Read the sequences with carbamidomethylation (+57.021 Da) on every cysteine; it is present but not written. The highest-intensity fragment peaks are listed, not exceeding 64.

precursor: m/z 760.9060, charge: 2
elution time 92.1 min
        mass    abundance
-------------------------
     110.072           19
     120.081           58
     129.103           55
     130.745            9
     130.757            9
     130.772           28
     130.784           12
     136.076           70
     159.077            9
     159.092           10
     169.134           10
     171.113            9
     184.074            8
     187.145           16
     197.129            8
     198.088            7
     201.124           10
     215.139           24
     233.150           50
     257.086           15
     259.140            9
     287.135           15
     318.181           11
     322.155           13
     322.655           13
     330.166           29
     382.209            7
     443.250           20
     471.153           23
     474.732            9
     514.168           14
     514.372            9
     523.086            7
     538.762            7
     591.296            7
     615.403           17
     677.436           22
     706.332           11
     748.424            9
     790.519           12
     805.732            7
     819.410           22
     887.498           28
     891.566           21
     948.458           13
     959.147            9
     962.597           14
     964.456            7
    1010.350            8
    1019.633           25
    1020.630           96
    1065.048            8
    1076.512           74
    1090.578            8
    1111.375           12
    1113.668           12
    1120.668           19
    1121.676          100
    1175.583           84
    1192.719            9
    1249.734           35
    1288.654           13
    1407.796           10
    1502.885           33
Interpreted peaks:
- 215.139: y2-H2O
- 233.150: y2
- 474.732: b8++
- 538.762: b9++
- 591.296: b5
- 706.332: b6
- 819.410: b7
- 948.458: b8
- 1076.512: b9
- 1175.583: b10
- 1288.654: b11
Possible identities:
#1 KMISMDIEQVITL - 99%
PTMs: none; Elemental formula: C66H117N15O21S2; Monoisotopic mass: 1519.7990 Da; Precursor mass error: -1.0 ppm; Bond coverage: 7 of 12; Species: Homo sapiens; Measured neutral mass: 1519.797 Da
Likely co-fragmented peptide: IGTGATGATLYLLRL (2+, m/z 760.44): b2 171.113, y4 514.372, y5 677.436, y6 790.519, y7 891.566, y9 1019.633, y10 1120.668

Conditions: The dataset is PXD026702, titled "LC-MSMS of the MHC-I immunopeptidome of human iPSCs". Material from Homo sapiens was analysed. Digestion protocol: none (no protease). Tandem mass spectra were obtained on Q Exactive HF.